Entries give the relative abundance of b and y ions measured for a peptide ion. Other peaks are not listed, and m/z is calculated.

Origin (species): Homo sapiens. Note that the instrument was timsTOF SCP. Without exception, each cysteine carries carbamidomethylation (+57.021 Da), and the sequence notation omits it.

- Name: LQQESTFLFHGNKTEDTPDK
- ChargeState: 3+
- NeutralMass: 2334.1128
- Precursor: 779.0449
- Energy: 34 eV
productMz=242.150; height=0.60; assignment=b2 / productMz=359.193; height=0.52; assignment=y3 / productMz=370.208; height=0.46; assignment=b3 / productMz=460.240; height=0.62; assignment=y4 / productMz=499.251; height=0.82; assignment=b4 /
productMz=552.762; height=0.75; assignment=y10^2 / productMz=575.267; height=0.42; assignment=y5 / productMz=586.283; height=0.42; assignment=b5 / productMz=621.292; height=0.41; assignment=y11^2 / productMz=687.331; height=0.14; assignment=b6 /
productMz=694.826; height=0.58; assignment=y12^2 / productMz=704.310; height=0.49; assignment=y6 / productMz=751.368; height=0.62; assignment=y13^2 / productMz=805.357; height=0.37; assignment=y7 / productMz=824.902; height=0.38; assignment=y14^2 /
productMz=875.426; height=0.54; assignment=y15^2 / productMz=918.942; height=0.58; assignment=y16^2 / productMz=938.447; height=0.37; assignment=b16^2 / productMz=983.463; height=1.00; assignment=y17^2 / productMz=1047.492; height=0.98; assignment=y18^2 /
productMz=1047.495; height=0.96; assignment=y9 / productMz=1095.011; height=0.30; assignment=b19^2 / productMz=1104.517; height=0.47; assignment=y10 / productMz=1241.576; height=0.48; assignment=y11

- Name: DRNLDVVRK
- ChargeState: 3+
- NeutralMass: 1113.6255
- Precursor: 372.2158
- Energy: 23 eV
productMz=272.135; height=0.65; assignment=b2 / productMz=386.178; height=0.70; assignment=b3 / productMz=402.282; height=1.00; assignment=y3 / productMz=499.262; height=0.76; assignment=b4 / productMz=501.351; height=0.50; assignment=y4 /
productMz=614.289; height=0.34; assignment=b5 / productMz=616.378; height=0.73; assignment=y5 / productMz=713.358; height=0.23; assignment=b6

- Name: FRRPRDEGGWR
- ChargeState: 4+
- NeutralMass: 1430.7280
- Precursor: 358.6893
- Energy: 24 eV
productMz=357.220; height=0.61; assignment=b5^2 / productMz=361.198; height=0.74; assignment=y2 / productMz=414.733; height=0.70; assignment=b6^2 / productMz=418.220; height=0.67; assignment=y3 / productMz=475.241; height=0.78; assignment=y4 /
productMz=479.254; height=0.44; assignment=b7^2 / productMz=486.736; height=1.00; assignment=y8^2 / productMz=557.331; height=0.42; assignment=b4 / productMz=604.284; height=0.52; assignment=y5 / productMz=719.311; height=0.39; assignment=y6

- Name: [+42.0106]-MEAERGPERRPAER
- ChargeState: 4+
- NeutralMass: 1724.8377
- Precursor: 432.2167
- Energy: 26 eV
productMz=303.101; height=0.32; assignment=b2 / productMz=375.199; height=0.28; assignment=y3 / productMz=392.730; height=0.48; assignment=y6^2 / productMz=407.182; height=0.56; assignment=b7^2 / productMz=457.252; height=0.51; assignment=y7^2 /
productMz=472.251; height=1.00; assignment=y4 / productMz=534.289; height=0.10; assignment=y9^2 / productMz=612.339; height=0.10; assignment=y10^2 / productMz=676.330; height=0.35; assignment=b11^2 / productMz=942.399; height=0.35; assignment=b8